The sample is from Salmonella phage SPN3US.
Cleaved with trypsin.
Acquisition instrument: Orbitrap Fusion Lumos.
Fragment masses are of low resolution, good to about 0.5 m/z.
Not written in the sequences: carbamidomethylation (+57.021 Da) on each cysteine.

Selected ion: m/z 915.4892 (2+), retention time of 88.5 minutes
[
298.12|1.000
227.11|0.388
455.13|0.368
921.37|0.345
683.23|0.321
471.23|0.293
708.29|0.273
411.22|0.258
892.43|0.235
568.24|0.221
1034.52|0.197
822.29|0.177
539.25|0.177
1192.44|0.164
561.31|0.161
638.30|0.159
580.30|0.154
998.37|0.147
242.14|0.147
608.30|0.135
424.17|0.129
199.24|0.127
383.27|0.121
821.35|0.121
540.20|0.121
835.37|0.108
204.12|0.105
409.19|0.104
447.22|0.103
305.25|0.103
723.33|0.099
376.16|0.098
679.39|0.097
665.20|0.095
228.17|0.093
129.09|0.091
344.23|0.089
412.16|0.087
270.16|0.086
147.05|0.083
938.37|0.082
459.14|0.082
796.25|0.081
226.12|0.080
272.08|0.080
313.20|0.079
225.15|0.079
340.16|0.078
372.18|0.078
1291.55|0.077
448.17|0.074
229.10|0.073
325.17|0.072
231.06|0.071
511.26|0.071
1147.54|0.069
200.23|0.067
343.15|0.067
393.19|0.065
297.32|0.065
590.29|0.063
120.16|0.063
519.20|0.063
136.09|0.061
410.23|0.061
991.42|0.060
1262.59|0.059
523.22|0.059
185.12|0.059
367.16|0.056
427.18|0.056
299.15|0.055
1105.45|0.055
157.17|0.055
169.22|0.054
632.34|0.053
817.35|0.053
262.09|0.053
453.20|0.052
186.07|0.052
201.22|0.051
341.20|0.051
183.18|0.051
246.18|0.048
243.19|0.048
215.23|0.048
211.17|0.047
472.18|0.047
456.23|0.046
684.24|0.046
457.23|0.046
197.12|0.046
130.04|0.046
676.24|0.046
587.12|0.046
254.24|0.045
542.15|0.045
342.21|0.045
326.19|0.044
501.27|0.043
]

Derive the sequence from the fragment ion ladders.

In neutral form, the 2+ precursor at m/z 915.4892 has a mass of 1828.964 Da.

The y-ion series, read from the C-terminus, with a start of 19.018 (water plus a proton):
y1 147.05: +128.03 = K/Q
y2 246.18: +99.13 = V
y4 471.23: +225.05 = a gap that fits K/Q + P (order open)
y5 608.30: +137.07 = H
y6 723.33: +115.03 = D
y7 822.29: +98.96 = V
y8 921.37: +99.08 = V
y9 1034.52: +113.15 = L/I
y10 1147.54: +113.02 = L/I
y11 1262.59: +115.05 = D
Interval from the last y ion to the full peptide (MH+): 567.38 = an open gap

b series, reading in from the N-terminus, initial value a proton (1.007):
b2 225.15: +224.14 = a gap that fits H + S (order open)
b3 340.16: +115.01 = D
b4 455.13: +114.97 = D
b5 568.24: +113.11 = L/I
b6 683.23: +114.99 = D
b7 796.25: +113.02 = L/I

Combined: [224.14]DDLDLLVVDH[225.05]V(K/Q). These steps give only the mass of each gap. I and L are not distinguished.

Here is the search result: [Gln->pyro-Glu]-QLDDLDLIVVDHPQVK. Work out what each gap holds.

[Gln->pyro-Glu]-QL weighs 224.116, for the gap of 224.14.
PQ weighs 225.111, for the gap of 225.05.
Calculated mass 1828.957 Da; observed 1828.964 Da.

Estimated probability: 98%
Ions assigned: 147.05 is y1+ +K; 246.18 is y2+ +V; 471.23 is y4+ +PQ; 608.30 is y5+ +H; 723.33 is y6+ +D; 822.29 is y7+ +V; 921.37 is y8+ +V; 1034.52 is y9+ +I; 1147.54 is y10+ +L; 1262.59 is y11+ +D; 225.15 is b2+ +[Gln->pyro-Glu]-QL; 340.16 is b3+ +D; 455.13 is b4+ +D; 568.24 is b5+ +L; 683.23 is b6+ +D; 796.25 is b7+ +L; 129.09 is y1-H2O+; 453.20 is y4-H2O+; 590.29 is y5-H2O+; 679.39 is y12-H2O++; 665.20 is b6-H2O+; 892.43 is b8-NH3+; 991.42 is b9-NH3+; 197.12 is a2+; 427.18 is a4+; 456.23 is b4+ 13C; 472.18 is y4+ 13C; 684.24 is b6+ 13C